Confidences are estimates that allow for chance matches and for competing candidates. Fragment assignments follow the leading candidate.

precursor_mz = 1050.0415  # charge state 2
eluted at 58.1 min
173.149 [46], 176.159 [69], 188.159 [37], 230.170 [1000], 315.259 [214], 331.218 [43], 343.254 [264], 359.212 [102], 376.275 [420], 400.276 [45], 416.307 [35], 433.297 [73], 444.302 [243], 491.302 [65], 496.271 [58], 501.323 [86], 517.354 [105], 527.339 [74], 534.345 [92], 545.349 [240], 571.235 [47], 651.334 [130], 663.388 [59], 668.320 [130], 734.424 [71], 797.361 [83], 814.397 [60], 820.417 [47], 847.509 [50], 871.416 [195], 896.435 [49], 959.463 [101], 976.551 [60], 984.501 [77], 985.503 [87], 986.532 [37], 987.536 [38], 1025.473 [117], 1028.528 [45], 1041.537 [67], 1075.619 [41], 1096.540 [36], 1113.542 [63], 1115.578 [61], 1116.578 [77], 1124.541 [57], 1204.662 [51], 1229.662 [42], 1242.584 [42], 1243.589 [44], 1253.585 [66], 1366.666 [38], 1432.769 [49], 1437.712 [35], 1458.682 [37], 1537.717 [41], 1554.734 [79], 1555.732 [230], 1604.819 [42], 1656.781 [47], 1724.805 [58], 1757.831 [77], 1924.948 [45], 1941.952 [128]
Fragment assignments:
m/z 230.170: cleaved tag
m/z 315.259: a1
m/z 343.254: b1
m/z 376.275: y1
m/z 416.307: a2
m/z 444.302: b2
m/z 491.302: y2
m/z 517.354: a3
m/z 527.339: b3-H2O
m/z 545.349: b3
m/z 571.235: internal PSQEE
m/z 651.334: y3
m/z 814.397: y4
m/z 871.416: y5
m/z 984.501: y6
m/z 985.503: y6 13C
m/z 986.532: b7
m/z 987.536: b7 13C
m/z 1113.542: y7
m/z 1115.578: b8
m/z 1116.578: b8 13C
m/z 1242.584: y8
m/z 1243.589: y8 13C
m/z 1554.734: y11
Ranked matches:
  [TMT6plex]-ITTPSQEELGYC[Carbamidomethyl]DK[TMT6plex] (99%)
Chemical formula: C85[13C]8H149N19[15N]2O31S | Monoisotopic mass: 2098.0658 Da | Explained intensity: 58% | Bond coverage: 11 of 13 | Species: Drosophila melanogaster | Observed mass: 2098.068 Da

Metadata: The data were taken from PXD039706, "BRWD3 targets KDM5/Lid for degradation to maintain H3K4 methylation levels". The origin of the sample is Drosophila melanogaster. Enzyme: trypsin. Fragmentation: HCD; instrument: Orbitrap Fusion.